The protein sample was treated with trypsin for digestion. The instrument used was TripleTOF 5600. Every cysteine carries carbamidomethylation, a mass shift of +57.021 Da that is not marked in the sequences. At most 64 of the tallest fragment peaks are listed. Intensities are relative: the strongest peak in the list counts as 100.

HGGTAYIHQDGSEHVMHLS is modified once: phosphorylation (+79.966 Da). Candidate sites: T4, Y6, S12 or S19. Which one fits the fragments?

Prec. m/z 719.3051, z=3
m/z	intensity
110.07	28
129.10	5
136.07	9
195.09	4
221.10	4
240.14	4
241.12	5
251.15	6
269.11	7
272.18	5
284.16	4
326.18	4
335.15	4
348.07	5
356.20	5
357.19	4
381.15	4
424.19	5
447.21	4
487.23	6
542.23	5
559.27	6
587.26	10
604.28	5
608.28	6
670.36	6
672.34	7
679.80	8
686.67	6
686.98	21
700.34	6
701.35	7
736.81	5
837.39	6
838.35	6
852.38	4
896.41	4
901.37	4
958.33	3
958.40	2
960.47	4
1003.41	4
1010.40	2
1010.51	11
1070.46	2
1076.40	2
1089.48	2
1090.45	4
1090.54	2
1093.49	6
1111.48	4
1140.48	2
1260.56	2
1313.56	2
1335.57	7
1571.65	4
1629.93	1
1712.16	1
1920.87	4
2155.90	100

The modification sits at S12, so the peptide is HGGTAYIHQDGS[Phospho]EHVMHLS. Compatible with b6 at 587.26, b7 at 700.34 and b8 at 837.39: S12. Not compatible: Y6. Fits S12, not S19: y3 at 356.20 and y4 at 487.23. The signal assigned to b6 at 587.26, b7 at 700.34 and b8 at 837.39 is compatible with S12 and not with T4.

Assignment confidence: secure, 99%
Identified fragments:
y3	356.20
y4	487.23
b2	195.09
b5	424.19
b6	587.26
b7	700.34
b8	837.39
y10-H3PO4	1093.49
y12-H3PO4++	679.80
y18-H3PO4	1920.87
b4-H2O	335.15
b13-H3PO4	1335.57
b14-H3PO4++	736.81
a6	559.27
a7	672.34
parent	2155.90
internal HQD	381.15
imm(H)	110.07